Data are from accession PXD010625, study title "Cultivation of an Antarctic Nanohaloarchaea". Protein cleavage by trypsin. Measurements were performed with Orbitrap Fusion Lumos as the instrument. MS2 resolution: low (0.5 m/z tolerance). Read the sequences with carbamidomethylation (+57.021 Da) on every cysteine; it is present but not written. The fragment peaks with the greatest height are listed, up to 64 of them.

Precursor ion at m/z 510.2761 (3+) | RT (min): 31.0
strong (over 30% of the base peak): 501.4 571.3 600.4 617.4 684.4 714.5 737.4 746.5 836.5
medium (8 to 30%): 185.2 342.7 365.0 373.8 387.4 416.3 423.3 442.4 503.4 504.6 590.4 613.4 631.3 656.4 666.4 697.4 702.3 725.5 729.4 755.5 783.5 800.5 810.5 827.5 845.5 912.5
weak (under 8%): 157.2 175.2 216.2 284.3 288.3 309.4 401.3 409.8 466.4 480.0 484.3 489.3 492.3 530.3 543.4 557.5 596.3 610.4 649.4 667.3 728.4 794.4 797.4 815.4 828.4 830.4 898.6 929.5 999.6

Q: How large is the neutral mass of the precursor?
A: The value is 1527.806 Da, the product of (m/z − 1.00728) and 3.

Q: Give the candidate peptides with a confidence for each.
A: SQNAETALNVNVIR
Estimated confidence: confident
Close rivals: none close

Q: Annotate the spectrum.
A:
y(6): 714.5
y(4): 501.4
y(5): 600.4
prec-18^3: 504.6
y(7): 827.5
b(6): 631.3
b(9)-17: 912.5
b(7): 702.3
y(6)-17: 697.4
y(7)-17: 810.5
b(6)-18: 613.4
y(3): 387.4
b(7)-18^2: 342.7
y(1): 175.2
b(5): 530.3
b(4): 401.3
y(4)-17: 484.3
y(1)-18: 157.2
y(9): 999.6
y(2): 288.3
b(8): 815.4
y(8): 898.6
b(9): 929.5
y(7) iso1: 828.4
b(8)-18: 797.4
b(2): 216.2